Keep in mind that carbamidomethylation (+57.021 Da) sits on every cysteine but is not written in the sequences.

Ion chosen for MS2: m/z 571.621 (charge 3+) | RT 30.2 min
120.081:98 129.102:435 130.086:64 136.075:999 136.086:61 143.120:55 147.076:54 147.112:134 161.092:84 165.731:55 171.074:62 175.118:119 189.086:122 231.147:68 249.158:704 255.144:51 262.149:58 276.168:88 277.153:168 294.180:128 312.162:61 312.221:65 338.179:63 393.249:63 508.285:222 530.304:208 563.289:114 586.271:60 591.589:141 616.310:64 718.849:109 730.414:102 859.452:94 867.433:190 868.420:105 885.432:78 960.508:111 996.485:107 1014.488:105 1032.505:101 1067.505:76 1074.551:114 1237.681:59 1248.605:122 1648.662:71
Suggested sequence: YLTSSSNTETVHVFK [very high, 99%]
Modifications: none
Molecular formula: C76H117N19O26
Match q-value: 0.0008
Protein match: Autophagy-related protein 18 (atg-18, O16466)
Position in protein: 248-262
Observed mass: 1711.841 Da
Stretches of unproven order: Y1-L2, T3-S4, T10-V11
Marked peaks:
mz,ion
136.075,immonium Y
249.158,a2
129.102,y1-H2O
530.304,y4
277.153,b2
147.112,y1
294.180,y2
189.086,int. TS
1248.605,y11
1074.551,y9
960.508,y8
718.849,y13++
730.414,y6
120.081,immonium F
859.452,y7
276.168,y2-H2O
161.092,int. TS-CO
130.086,y1-NH3
338.179,int. TVH
393.249,y3
171.074,int. TS-H2O

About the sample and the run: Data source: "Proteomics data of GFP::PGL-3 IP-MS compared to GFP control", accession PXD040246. Sample organism: Caenorhabditis elegans. Sample details: material: embryos; treatment: heat stress (26 °C); extract: GFP-Trap immunoprecipitation. The proteins were cleaved with trypsin. Spectra from Orbitrap Exploris 480, fragmentation method HCD.